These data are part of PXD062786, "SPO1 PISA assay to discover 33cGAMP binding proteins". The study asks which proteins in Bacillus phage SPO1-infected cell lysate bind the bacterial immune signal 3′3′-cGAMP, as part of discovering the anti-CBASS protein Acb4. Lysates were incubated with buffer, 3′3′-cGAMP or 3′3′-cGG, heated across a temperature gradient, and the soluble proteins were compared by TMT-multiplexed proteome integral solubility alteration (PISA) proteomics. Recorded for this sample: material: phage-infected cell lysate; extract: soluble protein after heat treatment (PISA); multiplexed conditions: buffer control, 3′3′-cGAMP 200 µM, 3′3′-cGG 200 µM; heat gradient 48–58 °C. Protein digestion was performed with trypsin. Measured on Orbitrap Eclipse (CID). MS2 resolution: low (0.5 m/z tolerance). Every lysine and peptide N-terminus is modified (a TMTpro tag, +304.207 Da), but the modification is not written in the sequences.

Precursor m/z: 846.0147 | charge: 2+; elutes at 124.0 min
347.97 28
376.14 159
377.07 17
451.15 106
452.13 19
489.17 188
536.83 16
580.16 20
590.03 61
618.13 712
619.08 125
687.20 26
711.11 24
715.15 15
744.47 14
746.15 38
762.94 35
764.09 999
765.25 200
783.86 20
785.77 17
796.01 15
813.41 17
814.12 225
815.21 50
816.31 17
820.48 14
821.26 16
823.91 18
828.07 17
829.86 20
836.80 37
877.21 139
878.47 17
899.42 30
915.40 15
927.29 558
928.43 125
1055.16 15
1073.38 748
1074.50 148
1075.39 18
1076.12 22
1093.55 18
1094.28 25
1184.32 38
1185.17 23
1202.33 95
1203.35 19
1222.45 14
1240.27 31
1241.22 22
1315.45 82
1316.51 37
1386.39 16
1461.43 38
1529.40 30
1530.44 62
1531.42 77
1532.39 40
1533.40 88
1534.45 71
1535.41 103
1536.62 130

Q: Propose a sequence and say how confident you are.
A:
1. ALEPVIPSEK (0.99)

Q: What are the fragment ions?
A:
m/z 347.97: a1
m/z 376.14: b1
m/z 377.07: b1 isotope
m/z 451.15: y1
m/z 452.13: y1 isotope
m/z 489.17: b2
m/z 580.16: y2
m/z 590.03: a3
m/z 618.13: b3
m/z 619.08: b3 isotope
m/z 687.20: a4
m/z 746.15: y4-H2O
m/z 764.09: y4
m/z 765.25: y4 isotope
m/z 814.12: b5
m/z 815.21: b5 isotope
m/z 836.80: p-H2O++
m/z 877.21: y5
m/z 899.42: a6
m/z 927.29: b6
m/z 928.43: b6 isotope
m/z 1073.38: y7
m/z 1074.50: y7 isotope
m/z 1184.32: y8-H2O
m/z 1185.17: y8-H2O isotope
m/z 1202.33: y8
m/z 1203.35: y8 isotope
m/z 1240.27: b9
m/z 1241.22: b9 isotope
m/z 1315.45: y9
m/z 1316.51: y9 isotope

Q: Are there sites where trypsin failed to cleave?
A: No.

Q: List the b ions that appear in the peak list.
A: b1, b2, b3, b5, b6 and b9.

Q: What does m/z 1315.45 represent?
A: m/z 1315.45 is labelled y9, which refers to the last 9 residues (LEPVIPSEK), charge 1+.

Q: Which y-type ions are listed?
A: y1, y2, y4, y5, y7, y8 and y9.